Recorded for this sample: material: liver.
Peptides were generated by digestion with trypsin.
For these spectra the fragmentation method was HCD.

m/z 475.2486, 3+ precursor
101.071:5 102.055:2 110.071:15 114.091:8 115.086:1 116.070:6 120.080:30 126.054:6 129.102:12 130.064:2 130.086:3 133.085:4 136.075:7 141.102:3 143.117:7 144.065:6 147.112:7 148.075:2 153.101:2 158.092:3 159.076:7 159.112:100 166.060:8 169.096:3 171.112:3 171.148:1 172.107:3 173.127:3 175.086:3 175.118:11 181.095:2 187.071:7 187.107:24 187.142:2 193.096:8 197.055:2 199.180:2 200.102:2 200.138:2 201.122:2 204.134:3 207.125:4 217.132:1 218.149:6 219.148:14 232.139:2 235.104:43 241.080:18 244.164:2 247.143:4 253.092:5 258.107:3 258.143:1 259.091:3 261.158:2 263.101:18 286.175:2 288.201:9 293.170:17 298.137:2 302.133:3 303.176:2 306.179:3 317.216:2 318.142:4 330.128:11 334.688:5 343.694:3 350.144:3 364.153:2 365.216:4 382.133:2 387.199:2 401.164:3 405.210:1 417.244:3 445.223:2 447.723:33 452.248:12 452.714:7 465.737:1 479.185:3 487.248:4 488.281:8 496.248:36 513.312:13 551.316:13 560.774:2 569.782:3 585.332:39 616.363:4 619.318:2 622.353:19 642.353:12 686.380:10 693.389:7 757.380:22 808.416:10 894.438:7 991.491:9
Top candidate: SVVFPHDEPLAGR
Confidence in the match: secure
PTMs: none
Chemical formula: C64H98N18O19
Theoretical neutral mass: 1422.7256 Da
Error: -1.1 ppm
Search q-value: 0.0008
Measured neutral mass: 1422.724 Da
Termini: one end was not made by the enzyme
Stretches of unproven order: S1-V2, P9-L10
Fragment matches: imm E at 102.055; imm H at 110.071; imm F at 120.080; y1-NH3+ at 158.092; a2+ at 159.112; b2-H2O+ at 169.096; y1+ at 175.118; b2+ at 187.107; internal VF-CO at 219.148; y2+ at 232.139; internal VF at 247.143; internal HD at 253.092; b3+ at 286.175; y3+ at 303.176; internal PHD at 350.144; internal HDE at 382.133; y8++ at 447.723; internal PHDE at 479.185; y9-H2O++ at 487.248; y9++ at 496.248; y5+ at 513.312; y10-H2O++ at 560.774; y10++ at 569.782; y11++ at 619.318; y6+ at 642.353; y7+ at 757.380; y8+ at 894.438; y9+ at 991.491